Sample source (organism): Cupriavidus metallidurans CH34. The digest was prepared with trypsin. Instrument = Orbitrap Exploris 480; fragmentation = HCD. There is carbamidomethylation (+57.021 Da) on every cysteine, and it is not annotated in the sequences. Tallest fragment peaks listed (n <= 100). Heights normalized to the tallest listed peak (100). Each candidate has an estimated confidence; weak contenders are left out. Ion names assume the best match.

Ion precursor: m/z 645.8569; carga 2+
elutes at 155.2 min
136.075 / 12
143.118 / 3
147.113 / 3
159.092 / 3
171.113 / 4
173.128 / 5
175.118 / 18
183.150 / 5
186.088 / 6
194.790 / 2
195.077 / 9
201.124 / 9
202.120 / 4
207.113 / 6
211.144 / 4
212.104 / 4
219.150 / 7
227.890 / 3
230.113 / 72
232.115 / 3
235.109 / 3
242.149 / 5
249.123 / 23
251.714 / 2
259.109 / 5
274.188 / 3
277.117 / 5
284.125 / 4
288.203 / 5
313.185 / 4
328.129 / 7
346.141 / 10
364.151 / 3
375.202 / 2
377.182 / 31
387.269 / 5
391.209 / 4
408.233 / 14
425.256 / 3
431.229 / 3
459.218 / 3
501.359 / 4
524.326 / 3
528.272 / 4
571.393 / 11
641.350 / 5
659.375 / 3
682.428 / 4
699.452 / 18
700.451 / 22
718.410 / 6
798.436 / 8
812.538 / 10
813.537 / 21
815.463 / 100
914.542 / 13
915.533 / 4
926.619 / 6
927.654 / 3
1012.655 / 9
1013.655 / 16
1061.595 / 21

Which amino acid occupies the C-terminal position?
Arginine, R.

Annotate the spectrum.
175.118,y1
202.120,a2
212.104,b2-H2O
230.113,b2
288.203,y2
375.202,QFV internal
377.182,b3
391.209,VPGH internal
408.233,y7++
425.256,y3
459.218,b4-NH3
524.326,y4
641.350,PGHVHL internal
718.410,y6
798.436,y7-NH3
815.463,y7
914.542,y8
1061.595,y9

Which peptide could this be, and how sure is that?
TQFVPGHVHLR
Chance of being right: 0.99
Competing matches: none close